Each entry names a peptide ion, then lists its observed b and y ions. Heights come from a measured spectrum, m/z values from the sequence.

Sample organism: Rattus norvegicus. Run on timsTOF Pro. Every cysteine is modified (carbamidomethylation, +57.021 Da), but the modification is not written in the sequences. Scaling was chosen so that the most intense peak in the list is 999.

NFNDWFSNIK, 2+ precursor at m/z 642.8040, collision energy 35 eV
376.162,461 (b3)|491.188,538 (b4)|608.340,960 (y5)|794.420,720 (y6)|824.336,327 (b6)|909.446,221 (y7)|1023.489,682 (y8)|1170.558,999 (y9)

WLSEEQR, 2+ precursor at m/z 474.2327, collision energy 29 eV
300.171,376 (b2)|303.178,441 (y2)|432.220,151 (y3)|561.263,519 (y4)|648.295,999 (y5)|761.379,428 (y6)

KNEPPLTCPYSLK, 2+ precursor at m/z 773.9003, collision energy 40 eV
372.188,670 (b3)|469.241,999 (b4)|607.345,647 (y5)|679.377,363 (b6)|940.456,375 (b8)|1175.613,352 (y10)|1200.572,148 (b10)|1418.698,386 (y12)

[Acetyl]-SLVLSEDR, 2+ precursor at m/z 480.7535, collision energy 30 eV
243.134,493 (b2)|290.146,255 (y2)|342.202,114 (b3)|419.188,160 (y3)|455.286,46 (b4)|506.221,862 (y4)|619.305,999 (y5)|718.373,702 (y6)

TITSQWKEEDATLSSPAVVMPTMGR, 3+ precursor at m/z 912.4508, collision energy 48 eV
363.181,206 (y3)|403.219,125 (b4)|529.778,432 (y10 2+)|531.277,286 (b5)|552.272,331 (b9 2+)|561.281,999 (y5)|573.294,502 (y11 2+)|609.786,512 (b10 2+)
645.304,452 (b11 2+)|673.352,316 (y13 2+)|692.322,598 (y6)|695.828,402 (b12 2+)|717.357,422 (b6)|752.370,487 (b13 2+)|791.390,713 (y7)|795.886,361 (b14 2+)
816.908,457 (y16 2+)|845.452,166 (b7)|881.429,281 (y17 2+)|887.928,336 (b16 2+)|890.459,572 (y8)|961.496,487 (y9)|972.981,261 (b18 2+)|974.494,341 (b8)
1009.998,402 (y19 2+)|1058.549,914 (y10)|1103.537,55 (b9)|1145.581,387 (y11)|1167.067,266 (y21 2+)|1232.613,331 (y12)|1261.107,336 (y23 2+)|1289.601,130 (b11)
1345.697,105 (y13)|1390.649,45 (b12)|1503.733,331 (b13)|1677.797,161 (b15)

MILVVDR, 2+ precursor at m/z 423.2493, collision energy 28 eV
245.132,224 (b2)|358.216,354 (b3)|389.214,453 (y3)|488.283,354 (y4)|601.367,999 (y5)|714.451,198 (y6)

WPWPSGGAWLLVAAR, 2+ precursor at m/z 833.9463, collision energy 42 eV
246.156,999 (y2)|416.262,686 (y4)|470.219,518 (b3)|529.346,650 (y5)|567.271,746 (b4)|642.430,734 (y6)|1197.674,650 (y12)

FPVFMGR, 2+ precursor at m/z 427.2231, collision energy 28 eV
344.197,258 (b3)|363.181,116 (y3)|510.249,430 (y4)|609.318,999 (y5)|706.370,129 (y6)